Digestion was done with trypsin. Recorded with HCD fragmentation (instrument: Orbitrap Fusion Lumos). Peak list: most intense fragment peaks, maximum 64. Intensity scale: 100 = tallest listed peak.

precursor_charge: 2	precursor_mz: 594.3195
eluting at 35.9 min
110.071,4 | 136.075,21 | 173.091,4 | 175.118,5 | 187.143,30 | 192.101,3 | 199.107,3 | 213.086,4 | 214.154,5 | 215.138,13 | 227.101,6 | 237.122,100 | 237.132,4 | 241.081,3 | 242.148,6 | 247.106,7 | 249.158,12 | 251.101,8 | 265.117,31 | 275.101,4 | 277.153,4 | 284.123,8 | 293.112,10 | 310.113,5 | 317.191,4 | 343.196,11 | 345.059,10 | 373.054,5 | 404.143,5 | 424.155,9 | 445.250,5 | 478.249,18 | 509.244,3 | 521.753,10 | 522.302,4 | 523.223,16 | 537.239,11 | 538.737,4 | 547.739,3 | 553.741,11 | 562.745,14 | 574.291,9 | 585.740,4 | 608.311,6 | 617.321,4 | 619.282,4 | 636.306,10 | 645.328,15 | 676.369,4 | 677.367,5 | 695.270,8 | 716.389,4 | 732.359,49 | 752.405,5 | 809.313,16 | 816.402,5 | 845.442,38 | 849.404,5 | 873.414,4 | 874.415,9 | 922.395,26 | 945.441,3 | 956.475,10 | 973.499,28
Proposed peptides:
  TLQLSAEQAAR, 99%
PTMs: none | Elemental formula: C49H86N16O18 | Calculated monoisotopic mass: 1186.6306 Da | Error: -5.2 ppm | Bond coverage: 8 of 10 | Stretches of unproven order: T1-L2
Peak identities: y7 (732.359); y8 (845.442); a2 (187.143); y9 (973.499); y9-H2O++ (478.249); y6 (645.328); b2 (215.138); b3 (343.196); y9-NH3 (956.475); y5 (574.291); y4 (445.250); y1 (175.118); y3 (317.191)